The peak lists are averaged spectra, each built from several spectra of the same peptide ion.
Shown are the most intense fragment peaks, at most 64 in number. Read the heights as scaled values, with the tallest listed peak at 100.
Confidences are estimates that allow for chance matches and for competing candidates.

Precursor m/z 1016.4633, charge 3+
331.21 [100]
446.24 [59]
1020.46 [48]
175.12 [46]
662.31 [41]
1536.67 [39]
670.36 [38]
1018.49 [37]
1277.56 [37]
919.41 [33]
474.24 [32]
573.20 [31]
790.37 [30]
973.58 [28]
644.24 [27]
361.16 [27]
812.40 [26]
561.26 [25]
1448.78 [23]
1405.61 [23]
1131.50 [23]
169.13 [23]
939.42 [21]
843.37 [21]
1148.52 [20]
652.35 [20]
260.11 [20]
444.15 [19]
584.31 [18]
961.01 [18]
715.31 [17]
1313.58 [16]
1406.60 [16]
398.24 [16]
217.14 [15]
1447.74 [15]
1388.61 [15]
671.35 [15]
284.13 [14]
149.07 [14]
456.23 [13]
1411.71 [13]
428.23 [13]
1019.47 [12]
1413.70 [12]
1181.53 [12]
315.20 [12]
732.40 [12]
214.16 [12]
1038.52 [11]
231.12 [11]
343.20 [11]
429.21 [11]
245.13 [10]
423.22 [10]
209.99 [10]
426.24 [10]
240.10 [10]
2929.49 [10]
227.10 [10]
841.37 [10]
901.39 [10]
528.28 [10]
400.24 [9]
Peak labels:
| m/z | ion |
|---|---|
| 175.12 | y1 +R |
| 331.21 | y3 +GV |
| 446.24 | y4 +N[+0.9840] |
| 561.26 | y5 +D |
| 662.31 | y6 +T |
| 790.37 | y7 +Q |
| 919.41 | y8 +E |
| 1020.46 | y9 +T |
| 1148.52 | y10 +Q |
| 1277.56 | y11 +E |
| 1405.61 | y12 +Q |
| 1536.67 | y13 +M |
| 245.13 | b2 +IM |
| 474.24 | b5 +TGA |
| 670.36 | b7 +PV |
| 1313.58 | b13 |
| 428.23 | y4-18 |
| 429.21 | y4-17 |
| 901.39 | y8-18 |
| 1131.50 | y10-17 |
| 456.23 | b5-18 |
| 652.35 | b7-18 |
| 217.14 | a2 |
| 227.10 | internal PE |
| 231.12 | internal VM |
| 260.11 | internal MQ |
| 284.13 | internal PEG |
| 361.16 | internal MTGA |
| 423.22 | internal PVPE |
| 444.15 | internal PEGC[+57.0215] |
| 573.20 | internal PEGC[+57.0215]E |
| 644.24 | internal PEGC[+57.0215]EA |
| 671.35 | b7 iso1 |
| 1406.60 | y12 iso1 |
Proposed sequence: IMTGAPVPEGC[+57.0215]EAVVMQEQTEQTDN[+0.9840]GVR
Probability: 99%
Mods: carbamidomethylation on C11 and deamidation on N25
Share of listed intensity explained: 66%
Bond coverage: 16 of 27
Order not shown by the fragments: I1-M2, T3-A5, P6-V7, P8-A13, G26-V27

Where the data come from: The sample is from Escherichia coli. Fragment ions were generated by HCD.